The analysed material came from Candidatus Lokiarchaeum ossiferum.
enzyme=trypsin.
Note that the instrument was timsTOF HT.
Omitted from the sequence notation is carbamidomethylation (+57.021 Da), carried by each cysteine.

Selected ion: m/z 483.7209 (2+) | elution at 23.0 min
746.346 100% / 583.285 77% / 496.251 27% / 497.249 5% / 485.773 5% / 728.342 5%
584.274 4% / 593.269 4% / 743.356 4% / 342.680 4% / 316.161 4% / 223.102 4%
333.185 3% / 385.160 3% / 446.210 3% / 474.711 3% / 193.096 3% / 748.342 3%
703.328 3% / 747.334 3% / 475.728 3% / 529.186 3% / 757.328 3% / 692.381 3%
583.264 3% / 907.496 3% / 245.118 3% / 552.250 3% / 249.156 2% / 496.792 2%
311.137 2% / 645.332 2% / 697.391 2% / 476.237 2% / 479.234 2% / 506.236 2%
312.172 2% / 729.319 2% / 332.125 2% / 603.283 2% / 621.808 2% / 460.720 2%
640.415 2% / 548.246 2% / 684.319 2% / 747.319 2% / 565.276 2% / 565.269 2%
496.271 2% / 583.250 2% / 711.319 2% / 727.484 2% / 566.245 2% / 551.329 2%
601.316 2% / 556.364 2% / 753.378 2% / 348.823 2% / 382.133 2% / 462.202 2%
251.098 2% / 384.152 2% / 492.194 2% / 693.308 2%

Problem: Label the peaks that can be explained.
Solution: 193.10 a2, 316.16 y3-17, 333.19 y3, 384.15 b3, 446.21 y7-18(2+), 474.71 precursor-18(2+), 479.23 y4-17, 496.25 y4, 565.28 y5-18, 583.29 y5, 728.34 y6-18, 729.32 y6-17, 746.35 y6

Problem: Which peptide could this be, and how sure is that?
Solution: GYYSYGTR (0.99)

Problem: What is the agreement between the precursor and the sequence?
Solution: We calculate m/z 483.7194, so the error is +3.1 ppm.

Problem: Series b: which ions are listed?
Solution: b3.

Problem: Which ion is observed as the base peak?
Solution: m/z 746.346 is labelled y6, which refers to the last 6 residues (YSYGTR), charge 1+.

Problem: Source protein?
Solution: Tubulin-like protein CetZ (NEF87_004370, A0ABY6HX27), residues 102 to 109.